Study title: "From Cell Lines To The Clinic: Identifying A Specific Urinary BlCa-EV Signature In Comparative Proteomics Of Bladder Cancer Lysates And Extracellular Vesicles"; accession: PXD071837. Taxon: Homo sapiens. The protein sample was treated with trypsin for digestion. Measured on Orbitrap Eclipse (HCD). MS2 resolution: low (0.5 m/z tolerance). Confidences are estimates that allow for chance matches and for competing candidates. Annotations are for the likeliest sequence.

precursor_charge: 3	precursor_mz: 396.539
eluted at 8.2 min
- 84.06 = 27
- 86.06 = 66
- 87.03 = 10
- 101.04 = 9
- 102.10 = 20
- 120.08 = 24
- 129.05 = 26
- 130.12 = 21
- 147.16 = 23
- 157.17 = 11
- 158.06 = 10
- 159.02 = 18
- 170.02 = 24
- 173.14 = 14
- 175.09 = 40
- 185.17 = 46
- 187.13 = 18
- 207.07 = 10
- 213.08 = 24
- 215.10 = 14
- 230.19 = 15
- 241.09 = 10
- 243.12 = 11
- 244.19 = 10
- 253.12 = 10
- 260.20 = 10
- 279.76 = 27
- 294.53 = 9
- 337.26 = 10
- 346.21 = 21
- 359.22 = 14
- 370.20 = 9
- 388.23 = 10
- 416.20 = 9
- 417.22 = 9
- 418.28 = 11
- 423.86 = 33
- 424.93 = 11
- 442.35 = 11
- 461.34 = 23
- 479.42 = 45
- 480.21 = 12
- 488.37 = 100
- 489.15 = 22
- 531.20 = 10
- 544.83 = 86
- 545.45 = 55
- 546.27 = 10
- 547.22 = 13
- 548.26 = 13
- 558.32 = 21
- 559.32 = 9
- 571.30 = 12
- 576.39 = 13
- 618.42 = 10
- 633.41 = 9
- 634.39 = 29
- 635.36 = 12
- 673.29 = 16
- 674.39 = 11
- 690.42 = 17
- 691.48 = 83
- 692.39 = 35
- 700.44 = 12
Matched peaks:
immonium L/I: 86.06
b2: 173.14
y1: 175.09
b3: 230.19
y6++: 337.26
y3: 417.22
y4: 488.37
y6: 673.29
b8: 700.44
Plausible peptides: {"ATGGDINAAIER": "firm"}
PTMs: none
Theoretical neutral mass: 1186.5942 Da
Intensity explained: 20%
Bond coverage: 6 of 11
Neutral mass: 1186.595 Da
Termini: one end was not made by the enzyme
Stretches of unproven order: A1-T2, G4-I6, N7-A8, I10-E11